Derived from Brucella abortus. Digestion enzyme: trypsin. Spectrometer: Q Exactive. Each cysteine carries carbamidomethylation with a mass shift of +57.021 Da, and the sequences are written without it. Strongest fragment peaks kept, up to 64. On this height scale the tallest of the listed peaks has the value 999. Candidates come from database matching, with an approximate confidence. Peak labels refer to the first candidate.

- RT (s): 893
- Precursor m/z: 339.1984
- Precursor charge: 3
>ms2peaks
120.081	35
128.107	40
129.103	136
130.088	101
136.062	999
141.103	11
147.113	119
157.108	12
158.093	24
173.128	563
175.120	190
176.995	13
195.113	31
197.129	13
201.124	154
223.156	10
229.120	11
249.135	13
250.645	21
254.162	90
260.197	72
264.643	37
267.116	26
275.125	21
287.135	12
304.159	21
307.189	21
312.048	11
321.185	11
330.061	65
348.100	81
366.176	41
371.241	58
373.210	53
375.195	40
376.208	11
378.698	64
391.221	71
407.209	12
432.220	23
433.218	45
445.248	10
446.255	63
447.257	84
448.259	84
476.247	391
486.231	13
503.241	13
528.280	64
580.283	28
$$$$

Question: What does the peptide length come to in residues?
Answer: 8 amino acid residues.

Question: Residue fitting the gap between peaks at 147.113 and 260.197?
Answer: Delta = 113.084; match: leucine or isoleucine (L/I) (residue mass 113.084).

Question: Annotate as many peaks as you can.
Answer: y_1 147.113 | y_2 260.197 | b_2 254.162 | b_3 391.221 | b_4 528.280 | b_4^2 264.643 | b_5^2 321.185 | b_6^2 378.698 | y_1-H2O 129.103 | y_1-NH3 130.088 | b_3-H2O 373.210

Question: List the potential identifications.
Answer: RPHHIDLK, confident

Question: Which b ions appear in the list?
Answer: b2, b3, b4, b5 and b6.